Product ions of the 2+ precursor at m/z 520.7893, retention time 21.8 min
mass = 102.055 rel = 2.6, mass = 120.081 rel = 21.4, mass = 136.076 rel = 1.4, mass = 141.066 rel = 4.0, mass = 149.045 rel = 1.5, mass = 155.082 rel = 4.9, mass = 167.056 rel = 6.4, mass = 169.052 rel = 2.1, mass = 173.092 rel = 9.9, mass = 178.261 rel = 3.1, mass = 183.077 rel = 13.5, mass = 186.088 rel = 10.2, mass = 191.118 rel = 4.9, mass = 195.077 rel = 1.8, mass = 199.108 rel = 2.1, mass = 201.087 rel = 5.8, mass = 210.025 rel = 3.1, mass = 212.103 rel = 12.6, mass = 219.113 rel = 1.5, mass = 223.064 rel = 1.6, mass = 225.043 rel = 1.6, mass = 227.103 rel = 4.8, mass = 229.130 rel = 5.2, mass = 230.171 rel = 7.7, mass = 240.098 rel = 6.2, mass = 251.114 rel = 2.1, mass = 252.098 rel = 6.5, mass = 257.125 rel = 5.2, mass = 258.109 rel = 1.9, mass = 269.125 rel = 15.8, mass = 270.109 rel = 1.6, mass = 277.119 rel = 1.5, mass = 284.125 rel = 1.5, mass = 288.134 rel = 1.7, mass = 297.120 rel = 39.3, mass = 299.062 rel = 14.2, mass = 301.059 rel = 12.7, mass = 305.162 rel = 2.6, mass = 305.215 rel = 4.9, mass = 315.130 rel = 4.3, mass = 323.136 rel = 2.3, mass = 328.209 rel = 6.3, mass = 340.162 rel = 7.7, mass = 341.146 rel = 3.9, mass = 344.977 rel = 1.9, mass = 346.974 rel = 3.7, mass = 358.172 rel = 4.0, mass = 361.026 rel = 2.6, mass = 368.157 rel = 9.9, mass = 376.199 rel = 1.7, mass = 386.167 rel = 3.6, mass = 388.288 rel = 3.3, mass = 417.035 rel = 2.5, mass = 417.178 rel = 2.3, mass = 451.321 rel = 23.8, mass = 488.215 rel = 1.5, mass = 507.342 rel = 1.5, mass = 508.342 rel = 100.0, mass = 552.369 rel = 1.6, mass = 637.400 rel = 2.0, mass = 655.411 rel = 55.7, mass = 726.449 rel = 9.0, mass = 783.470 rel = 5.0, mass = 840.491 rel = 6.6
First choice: EAGGAFGK[+304.2071], probability 99%
Chemical formula: C40[13C]7H74N10[15N]2O14
Theoretical neutral mass: 1039.5623 Da
Share of listed intensity explained: 68%
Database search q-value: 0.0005
Order not shown by the fragments: E1-A2
Annotated peaks: 102.06 a1; 120.08 immonium F; 173.09 a2; 183.08 b2-H2O; 186.09 internal AGG; 191.12 internal AF-CO; 201.09 b2; 219.11 internal AF; 240.10 b3-H2O; 257.13 internal AGGA; 258.11 b3; 297.12 b4-H2O; 305.22 intact tag; 315.13 b4; 358.17 a5; 368.16 b5-H2O; 386.17 b5; 451.32 y1; 508.34 y2; 637.40 y3-H2O; 655.41 y3; 726.45 y4; 783.47 y5; 840.49 y6

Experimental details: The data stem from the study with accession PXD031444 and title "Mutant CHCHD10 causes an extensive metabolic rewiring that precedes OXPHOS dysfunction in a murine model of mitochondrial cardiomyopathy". Organism of origin: Mus musculus. Experimental condition: material: heart. Digestion was done with trypsin. Instrument and fragmentation method: Orbitrap Fusion Lumos, HCD.